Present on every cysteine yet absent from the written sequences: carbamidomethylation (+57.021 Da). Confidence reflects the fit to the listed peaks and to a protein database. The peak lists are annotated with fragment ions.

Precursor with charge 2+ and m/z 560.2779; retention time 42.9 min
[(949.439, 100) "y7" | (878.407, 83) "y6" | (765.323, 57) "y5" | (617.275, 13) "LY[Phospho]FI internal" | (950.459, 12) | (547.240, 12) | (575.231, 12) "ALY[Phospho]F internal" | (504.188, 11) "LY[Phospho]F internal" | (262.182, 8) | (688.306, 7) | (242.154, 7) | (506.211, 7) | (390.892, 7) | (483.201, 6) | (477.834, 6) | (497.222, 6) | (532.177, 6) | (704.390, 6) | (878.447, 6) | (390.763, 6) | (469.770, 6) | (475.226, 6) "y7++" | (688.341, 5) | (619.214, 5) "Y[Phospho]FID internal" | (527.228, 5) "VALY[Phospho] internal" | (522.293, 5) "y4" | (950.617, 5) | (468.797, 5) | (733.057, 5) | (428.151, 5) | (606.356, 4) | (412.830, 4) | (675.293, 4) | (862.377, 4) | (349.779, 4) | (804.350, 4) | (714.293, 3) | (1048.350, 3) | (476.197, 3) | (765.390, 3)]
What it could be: {"AVALY[Phospho]FIDK": "99%"}
Error: -0.1 ppm
Bonds covered: 4 of 8
Neutral mass: 1118.541 Da

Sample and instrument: Source organism: Homo sapiens. Sample details: strain: HEK293T; material: cell lysate; extract: TiO2 phosphopeptide enrichment. The digest was prepared with trypsin.